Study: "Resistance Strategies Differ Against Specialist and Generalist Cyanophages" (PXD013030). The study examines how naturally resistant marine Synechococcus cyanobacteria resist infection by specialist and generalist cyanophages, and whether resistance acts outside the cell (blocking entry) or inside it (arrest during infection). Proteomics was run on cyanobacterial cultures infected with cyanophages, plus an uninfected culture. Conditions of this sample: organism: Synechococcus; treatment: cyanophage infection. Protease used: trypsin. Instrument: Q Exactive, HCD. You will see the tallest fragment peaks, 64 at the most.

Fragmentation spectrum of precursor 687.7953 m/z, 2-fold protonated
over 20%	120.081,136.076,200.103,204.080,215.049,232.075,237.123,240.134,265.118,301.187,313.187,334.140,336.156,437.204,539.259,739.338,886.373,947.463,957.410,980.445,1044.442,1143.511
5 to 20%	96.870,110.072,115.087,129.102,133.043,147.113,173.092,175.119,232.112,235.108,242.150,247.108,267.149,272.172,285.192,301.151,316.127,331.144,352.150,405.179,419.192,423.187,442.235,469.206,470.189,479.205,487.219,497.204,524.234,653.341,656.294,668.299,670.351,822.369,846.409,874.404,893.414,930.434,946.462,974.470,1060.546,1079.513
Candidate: AC[+57.0215]VSAM[+15.9949]AESYNR [0.99]
Modifications: carbamidomethylation on C2 and oxidation on M6
Molecular formula: C54H87N17O21S2
Error: +4.1 ppm
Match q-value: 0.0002
Neutral mass: 1373.576 Da
Order not fixed by the main ion series: A1-C2, S9-N11
Peak labels: 175.119 y_1, 539.259 y_4, 668.299 y_5, 739.338 y_6, 886.373 y_7, 957.410 y_8, 479.205 y_8²⁺, 1044.442 y_9, 1143.511 y_10, 232.075 b_2, 331.144 b_3, 822.369 y_7-CH4SO, 893.414 y_8-CH4SO, 980.445 y_9-CH4SO, 1079.513 y_10-CH4SO, 204.080 a_2, 405.179 internal VSAM[+15.9949], 133.043 imm(C(cam)), 136.076 imm(Y)